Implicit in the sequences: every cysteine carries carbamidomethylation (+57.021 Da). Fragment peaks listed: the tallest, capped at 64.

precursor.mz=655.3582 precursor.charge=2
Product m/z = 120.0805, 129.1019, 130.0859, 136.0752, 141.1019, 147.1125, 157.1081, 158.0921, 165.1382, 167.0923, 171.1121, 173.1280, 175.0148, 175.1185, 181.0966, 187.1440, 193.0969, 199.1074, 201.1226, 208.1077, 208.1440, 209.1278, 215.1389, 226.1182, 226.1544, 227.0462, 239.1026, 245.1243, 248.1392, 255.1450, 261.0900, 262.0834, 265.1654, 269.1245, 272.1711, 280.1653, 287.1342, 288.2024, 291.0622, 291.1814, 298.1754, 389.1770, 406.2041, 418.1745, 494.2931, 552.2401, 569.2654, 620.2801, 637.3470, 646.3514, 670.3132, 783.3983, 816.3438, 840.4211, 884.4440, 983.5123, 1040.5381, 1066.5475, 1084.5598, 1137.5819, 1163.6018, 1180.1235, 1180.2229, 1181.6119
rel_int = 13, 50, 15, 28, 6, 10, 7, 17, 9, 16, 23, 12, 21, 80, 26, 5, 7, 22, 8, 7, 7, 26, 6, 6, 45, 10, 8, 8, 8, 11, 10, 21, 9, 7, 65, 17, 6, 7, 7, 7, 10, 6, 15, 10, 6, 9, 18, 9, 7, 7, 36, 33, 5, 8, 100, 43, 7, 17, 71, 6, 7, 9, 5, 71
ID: KPTVTLTYGSSR
Confidence: secure, 99%
Alternatives: nothing close
Molecular formula: C57H96N16O19; Calculated mass: 1308.7038 Da; Matched intensity: 66%; Bonds covered: 9 of 11; Organism: Homo sapiens; Residues whose order the peaks leave open: G9-S11
Explained peaks: 884.4440 is y8, 175.1185 is y1, 1181.6119 is y11, 1084.5598 is y10, 226.1544 is b2, 983.5123 is y9, 670.3132 is y6, 783.3983 is y7, 136.0752 is immonium Y, 209.1278 is b2-NH3, 181.0966 is internal PT-H2O, 171.1121 is internal PT-CO, 199.1074 is internal PT, 569.2654 is y5, 1066.5475 is y10-H2O, 280.1653 is internal PTV-H2O, 158.0921 is y1-NH3, 406.2041 is y4, 173.1280 is internal TV-CO, 298.1754 is internal PTV, 552.2401 is y5-NH3, 245.1243 is y2-NH3, 201.1226 is internal TV, 1163.6018 is y11-H2O, 646.3514 is precursor-H2O++, 157.1081 is y1-H2O, 208.1440 is b2-H2O, 215.1389 is internal TL, 389.1770 is y4-NH3, 187.1440 is internal TL-CO

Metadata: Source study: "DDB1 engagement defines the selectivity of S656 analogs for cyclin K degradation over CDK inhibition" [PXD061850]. The origin of the sample is Homo sapiens. Conditions of this sample: strain: OCI-AML5; material: cells. The protein sample was treated with trypsin for digestion. Setup: Q Exactive HF, HCD.